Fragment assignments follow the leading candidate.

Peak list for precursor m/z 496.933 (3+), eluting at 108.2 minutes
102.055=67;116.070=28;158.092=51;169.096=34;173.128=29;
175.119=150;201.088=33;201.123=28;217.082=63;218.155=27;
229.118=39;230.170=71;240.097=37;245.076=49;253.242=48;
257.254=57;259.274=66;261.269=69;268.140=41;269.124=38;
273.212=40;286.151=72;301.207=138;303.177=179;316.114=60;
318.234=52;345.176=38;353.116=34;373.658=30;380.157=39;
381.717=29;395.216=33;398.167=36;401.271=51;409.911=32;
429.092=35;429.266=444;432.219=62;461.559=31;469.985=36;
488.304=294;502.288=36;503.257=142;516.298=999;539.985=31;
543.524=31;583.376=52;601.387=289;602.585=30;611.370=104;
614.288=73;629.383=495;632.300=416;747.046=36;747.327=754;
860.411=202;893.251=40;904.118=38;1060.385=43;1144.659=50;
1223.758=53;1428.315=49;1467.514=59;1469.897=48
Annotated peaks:
  175.12 y1 +R
  303.18 y2 +Q
  432.22 y3 +E
  503.26 y4 +A
  632.30 y5 +E
  747.33 y6 +D
  860.41 y7 +I
  301.21 b1 +(tmt)-A
  429.27 b2 +Q
  516.30 b3 +S
  629.38 b4 +L
  158.09 y1-17
  286.15 y2-17
  614.29 y5-18
  611.37 b4-18
  273.21 a1
  401.27 a2
  488.30 a3
  601.39 a4
  173.13 SL-28 internal
  201.09 EA internal
  201.12 SL internal
  217.08 DE-28 internal
  229.12 ID internal
  245.08 DE internal
  316.11 DEA internal
  102.06 E immonium
  230.17 whole tag
Possible identities:
#1 (tmt)-AQSLIDEAEQR	0.99
Chemical formula: C59[13C]4H106N17[15N]O23
Monoisotopic mass: 1487.7783 Da
Intensity explained: 79%
Residues the ladder does not order: none

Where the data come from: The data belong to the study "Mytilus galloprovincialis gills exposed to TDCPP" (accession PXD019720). The sample was obtained from Mytilus galloprovincialis. Sample details: run type: fraction series; material: gills; mixed conditions: control, solvent control (acetone) and TDCPP 10 µg/L at 7 and 28 days; extract: high pH reversed-phase peptide fraction; fraction: fraction 1. Proteolysis: trypsin. Instrument for these spectra: LTQ Orbitrap Elite.